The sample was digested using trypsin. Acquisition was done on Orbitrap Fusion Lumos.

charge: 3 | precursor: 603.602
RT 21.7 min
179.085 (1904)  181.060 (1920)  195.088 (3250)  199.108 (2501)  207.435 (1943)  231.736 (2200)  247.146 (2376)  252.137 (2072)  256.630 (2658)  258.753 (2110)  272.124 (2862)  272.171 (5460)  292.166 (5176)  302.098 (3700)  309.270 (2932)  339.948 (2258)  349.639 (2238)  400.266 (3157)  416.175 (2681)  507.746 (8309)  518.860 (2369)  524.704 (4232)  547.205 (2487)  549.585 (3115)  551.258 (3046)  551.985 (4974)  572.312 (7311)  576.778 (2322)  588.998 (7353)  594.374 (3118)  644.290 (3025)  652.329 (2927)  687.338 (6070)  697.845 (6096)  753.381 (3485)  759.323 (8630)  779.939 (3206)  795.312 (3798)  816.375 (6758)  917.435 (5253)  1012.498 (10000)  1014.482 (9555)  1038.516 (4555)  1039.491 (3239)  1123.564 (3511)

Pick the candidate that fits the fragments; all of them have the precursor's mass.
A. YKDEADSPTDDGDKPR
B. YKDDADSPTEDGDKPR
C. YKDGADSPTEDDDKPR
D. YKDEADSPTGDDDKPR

(B)

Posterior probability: 0.99
Fragment annotation: 272.171 = y2 +PR; 400.266 = y3 +K; 572.312 = y5 +GD; 687.338 = y6 +D; 816.375 = y7 +E; 917.435 = y8 +T; 1014.482 = y9 +P; 507.746 = y9++; 551.258 = y10++ +S; 644.290 = y12++ +AD; 759.323 = y14++ +DD; 292.166 = b2 +YK; 795.312 = b7; 199.108 = internal-PT; 302.098 = internal-DDA; 416.175 = internal-DGDK